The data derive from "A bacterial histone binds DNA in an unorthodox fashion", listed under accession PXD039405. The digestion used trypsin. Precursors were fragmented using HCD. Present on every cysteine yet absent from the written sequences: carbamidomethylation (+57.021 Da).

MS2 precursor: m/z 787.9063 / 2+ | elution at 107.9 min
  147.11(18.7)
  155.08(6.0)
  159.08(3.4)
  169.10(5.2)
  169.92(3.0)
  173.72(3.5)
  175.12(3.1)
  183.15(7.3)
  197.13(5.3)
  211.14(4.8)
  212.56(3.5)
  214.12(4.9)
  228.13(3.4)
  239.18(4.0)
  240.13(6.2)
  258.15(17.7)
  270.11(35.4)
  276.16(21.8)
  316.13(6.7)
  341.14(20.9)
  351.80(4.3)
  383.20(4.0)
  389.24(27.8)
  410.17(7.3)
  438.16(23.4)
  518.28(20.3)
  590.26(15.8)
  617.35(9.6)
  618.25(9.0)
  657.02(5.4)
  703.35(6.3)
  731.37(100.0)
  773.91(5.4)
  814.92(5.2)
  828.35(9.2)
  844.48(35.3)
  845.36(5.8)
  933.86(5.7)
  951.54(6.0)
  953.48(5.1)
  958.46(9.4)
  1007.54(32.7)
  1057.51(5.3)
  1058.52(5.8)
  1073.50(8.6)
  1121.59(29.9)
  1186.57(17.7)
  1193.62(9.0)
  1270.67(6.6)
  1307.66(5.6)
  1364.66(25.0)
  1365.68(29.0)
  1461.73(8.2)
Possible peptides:
#1 IPGDANYLNVELEK (confidence 0.99)
Elemental formula: C70H111N17O24
Monoisotopic mass: 1573.7988 Da
Matched intensity: 73%
Bonds covered: 12 of 13
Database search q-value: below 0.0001
Source protein: succinate dehydrogenase (sdhA, A0A150WD54)
Fragment annotation: 147.11 y1, 155.08 internal PG, 183.15 a2, 211.14 b2, 214.12 internal NV, 228.13 internal LN, 258.15 y2-H2O, 270.11 internal PGD, 276.16 y2, 341.14 internal PGDA, 383.20 b4, 389.24 y3, 518.28 y4, 617.35 y5, 618.25 internal PGDANY, 731.37 y13++, 844.48 y7, 958.46 b9, 1007.54 y8, 1121.59 y9, 1186.57 b11, 1307.66 y11, 1364.66 y12, 1365.68 y12 M+1, 1461.73 y13